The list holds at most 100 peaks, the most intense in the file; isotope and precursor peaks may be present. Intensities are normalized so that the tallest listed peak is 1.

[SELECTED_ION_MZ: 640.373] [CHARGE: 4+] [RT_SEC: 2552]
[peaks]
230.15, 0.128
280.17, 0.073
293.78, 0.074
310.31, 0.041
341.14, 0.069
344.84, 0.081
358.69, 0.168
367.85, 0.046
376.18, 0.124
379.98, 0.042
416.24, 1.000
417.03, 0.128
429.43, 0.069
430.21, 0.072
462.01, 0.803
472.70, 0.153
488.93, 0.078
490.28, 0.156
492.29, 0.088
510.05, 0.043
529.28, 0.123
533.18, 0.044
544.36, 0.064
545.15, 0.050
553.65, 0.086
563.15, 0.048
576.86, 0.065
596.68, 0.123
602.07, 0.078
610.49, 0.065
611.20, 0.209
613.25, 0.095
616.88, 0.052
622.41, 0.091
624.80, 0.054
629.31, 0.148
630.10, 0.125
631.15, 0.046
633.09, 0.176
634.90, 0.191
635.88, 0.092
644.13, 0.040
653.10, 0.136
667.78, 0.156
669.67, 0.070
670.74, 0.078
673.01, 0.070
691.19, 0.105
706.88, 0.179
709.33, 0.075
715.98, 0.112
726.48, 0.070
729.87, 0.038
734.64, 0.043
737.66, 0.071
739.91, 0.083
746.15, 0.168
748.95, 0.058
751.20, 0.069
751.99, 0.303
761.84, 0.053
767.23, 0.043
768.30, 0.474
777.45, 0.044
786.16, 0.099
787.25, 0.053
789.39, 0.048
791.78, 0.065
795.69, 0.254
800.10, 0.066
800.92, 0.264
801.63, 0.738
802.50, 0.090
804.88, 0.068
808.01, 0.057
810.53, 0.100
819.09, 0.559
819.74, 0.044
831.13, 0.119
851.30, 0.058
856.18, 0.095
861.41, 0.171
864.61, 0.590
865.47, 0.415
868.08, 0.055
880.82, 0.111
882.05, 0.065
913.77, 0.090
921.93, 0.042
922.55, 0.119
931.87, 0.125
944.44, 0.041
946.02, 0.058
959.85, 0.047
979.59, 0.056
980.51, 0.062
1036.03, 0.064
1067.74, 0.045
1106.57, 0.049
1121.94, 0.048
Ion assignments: none made
Suggested sequence: no peptide assigned
Precursor neutral mass: 2557.463 Da

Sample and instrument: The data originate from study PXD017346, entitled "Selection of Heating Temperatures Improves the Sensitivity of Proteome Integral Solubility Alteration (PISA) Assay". The sample derives from Homo sapiens. Recorded for this sample: material: cell line lysate. Proteins were digested with trypsin. Spectra were acquired by CID fragmentation; the instrument was Orbitrap Fusion. Low-resolution MS/MS; allow 0.5 m/z on fragment masses.